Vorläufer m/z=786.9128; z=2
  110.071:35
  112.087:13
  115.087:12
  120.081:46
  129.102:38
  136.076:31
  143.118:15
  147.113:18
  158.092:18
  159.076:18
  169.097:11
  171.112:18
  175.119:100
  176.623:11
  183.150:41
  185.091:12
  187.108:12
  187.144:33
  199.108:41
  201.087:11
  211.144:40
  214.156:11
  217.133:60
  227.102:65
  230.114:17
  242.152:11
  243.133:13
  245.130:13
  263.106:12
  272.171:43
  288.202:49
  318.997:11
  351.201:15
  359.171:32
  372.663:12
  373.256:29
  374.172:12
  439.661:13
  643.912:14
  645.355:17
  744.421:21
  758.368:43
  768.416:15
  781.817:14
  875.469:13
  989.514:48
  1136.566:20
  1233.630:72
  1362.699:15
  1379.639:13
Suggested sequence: LPEPFNMVEVELR
Match confidence: almost certain, 99%
Mods: none | Calculated mass: 1571.8018 Da | Explained intensity: 43% | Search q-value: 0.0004 | Precursor neutral mass: 1571.811 Da | Residues the ladder does not order: L1-P2, E9-E11
Labelled peaks: 112.087: imm(R-NH3), 120.081: imm(F), 158.092: y1-NH3, 175.119: y1, 183.150: a2, 211.144: b2, 288.202: y2, 359.171: int. PFN, 374.172: int. EPF, 645.355: y5, 744.421: y6, 875.469: y7, 989.514: y8, 1136.566: y9, 1233.630: y10, 1362.699: y11

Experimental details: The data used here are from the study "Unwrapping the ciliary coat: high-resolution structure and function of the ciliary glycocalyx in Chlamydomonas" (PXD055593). The material is from Chlamydomonas reinhardtii. Sample details: strain: M32; genotype: wild type; material: isolated cilia. Enzymatic digestion was performed using trypsin. The instrument in this experiment was Q Exactive HF; ions were fragmented by HCD.